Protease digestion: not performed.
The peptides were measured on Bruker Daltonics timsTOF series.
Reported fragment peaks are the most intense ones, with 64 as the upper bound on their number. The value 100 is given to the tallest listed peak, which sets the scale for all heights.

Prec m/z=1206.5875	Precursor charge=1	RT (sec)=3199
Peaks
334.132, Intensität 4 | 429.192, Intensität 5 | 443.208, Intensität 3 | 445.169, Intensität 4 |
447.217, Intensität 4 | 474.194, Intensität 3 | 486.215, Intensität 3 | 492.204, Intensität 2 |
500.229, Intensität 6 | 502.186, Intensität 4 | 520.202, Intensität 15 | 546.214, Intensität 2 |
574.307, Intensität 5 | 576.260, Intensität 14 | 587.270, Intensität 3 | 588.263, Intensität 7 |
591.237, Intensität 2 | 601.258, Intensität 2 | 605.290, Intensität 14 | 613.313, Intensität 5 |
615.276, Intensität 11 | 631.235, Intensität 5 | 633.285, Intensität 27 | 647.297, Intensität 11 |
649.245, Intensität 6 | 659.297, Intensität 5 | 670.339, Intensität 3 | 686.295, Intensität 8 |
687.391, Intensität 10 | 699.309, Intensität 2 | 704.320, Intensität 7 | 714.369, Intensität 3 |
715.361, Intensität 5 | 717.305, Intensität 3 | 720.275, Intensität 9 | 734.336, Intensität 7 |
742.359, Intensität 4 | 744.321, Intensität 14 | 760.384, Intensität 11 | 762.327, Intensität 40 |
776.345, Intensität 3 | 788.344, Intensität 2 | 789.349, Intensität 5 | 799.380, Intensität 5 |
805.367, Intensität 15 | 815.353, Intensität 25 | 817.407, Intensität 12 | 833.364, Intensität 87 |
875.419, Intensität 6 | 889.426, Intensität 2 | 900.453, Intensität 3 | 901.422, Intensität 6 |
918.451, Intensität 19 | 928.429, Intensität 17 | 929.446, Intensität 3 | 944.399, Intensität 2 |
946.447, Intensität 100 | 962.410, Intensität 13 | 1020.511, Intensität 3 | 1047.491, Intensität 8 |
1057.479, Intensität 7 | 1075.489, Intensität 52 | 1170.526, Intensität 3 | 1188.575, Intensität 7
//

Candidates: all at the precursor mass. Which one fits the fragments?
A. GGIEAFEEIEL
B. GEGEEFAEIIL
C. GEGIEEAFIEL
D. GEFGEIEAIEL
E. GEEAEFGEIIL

The peptide is GEFGEIEAIEL (D). Number of matched b and y ions: 4 for A, 6 for B, 7 for C, 9 for D and 4 for E.

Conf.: secure
Annotated peaks: {"y5": 574.31, "y6": 687.39, "y9": 1020.51, "b5": 520.20, "b6": 633.29, "b7": 762.33, "b8": 833.36, "b9": 946.45, "b10": 1075.49, "b5-18": 502.19, "b6-18": 615.28, "b7-18": 744.32, "b8-18": 815.35, "b9-18": 928.43, "b10-18": 1057.48, "a5": 492.20, "a6": 605.29, "a7": 734.34, "a8": 805.37, "a9": 918.45, "a10": 1047.49, "p-18": 1188.58, "internal GEIE": 429.19, "internal EIEA": 443.21, "internal FGEI": 447.22, "b9-18 iso1": 929.45}